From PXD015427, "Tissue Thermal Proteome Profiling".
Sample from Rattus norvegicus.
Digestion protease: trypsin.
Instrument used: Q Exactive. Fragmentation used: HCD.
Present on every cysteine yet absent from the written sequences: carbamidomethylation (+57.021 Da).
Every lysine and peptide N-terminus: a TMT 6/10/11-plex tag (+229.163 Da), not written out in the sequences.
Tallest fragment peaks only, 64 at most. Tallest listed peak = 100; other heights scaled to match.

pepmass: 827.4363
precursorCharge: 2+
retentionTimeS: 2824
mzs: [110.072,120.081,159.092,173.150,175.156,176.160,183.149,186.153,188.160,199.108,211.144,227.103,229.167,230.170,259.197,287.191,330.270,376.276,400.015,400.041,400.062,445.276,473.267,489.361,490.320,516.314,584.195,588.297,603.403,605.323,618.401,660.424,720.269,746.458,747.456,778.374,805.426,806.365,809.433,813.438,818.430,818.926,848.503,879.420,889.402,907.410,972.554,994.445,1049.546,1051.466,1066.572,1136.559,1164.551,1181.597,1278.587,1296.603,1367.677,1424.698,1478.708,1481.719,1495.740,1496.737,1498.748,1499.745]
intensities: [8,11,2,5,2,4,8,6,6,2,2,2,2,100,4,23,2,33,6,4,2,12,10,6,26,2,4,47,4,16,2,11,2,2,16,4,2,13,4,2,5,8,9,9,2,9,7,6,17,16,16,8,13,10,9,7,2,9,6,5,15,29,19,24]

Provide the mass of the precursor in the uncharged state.
Neutral mass: 1652.858 Da; formula: (m/z − 1.00728) × 2.

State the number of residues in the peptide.
A total of 10 residues.

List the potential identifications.
GWDW[Dioxidation]TSGINK, 90%

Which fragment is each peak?
y1 (376.276), y2 (490.320), y3 (603.403), y4 (660.424), y5 (747.456), y6 (848.503), y7 (1066.572), y8 (1181.597), y9 (1367.677), b1 (287.191), b2 (473.267), b3 (588.297), b4 (806.365), b5 (907.410), b6 (994.445), b7 (1051.466), b8 (1164.551), b9 (1278.587), y7-NH3 (1049.546), b5-H2O (889.402), a1 (259.197), a2 (445.276), a4 (778.374), a5 (879.420), a8 (1136.559), parent-H2O^2+ (818.430), parent-NH3^2+ (818.926), immonium W (159.092), intact tag (230.170)

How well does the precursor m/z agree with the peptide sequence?
The theoretical m/z is 827.4355, which gives an error of +1.0 ppm.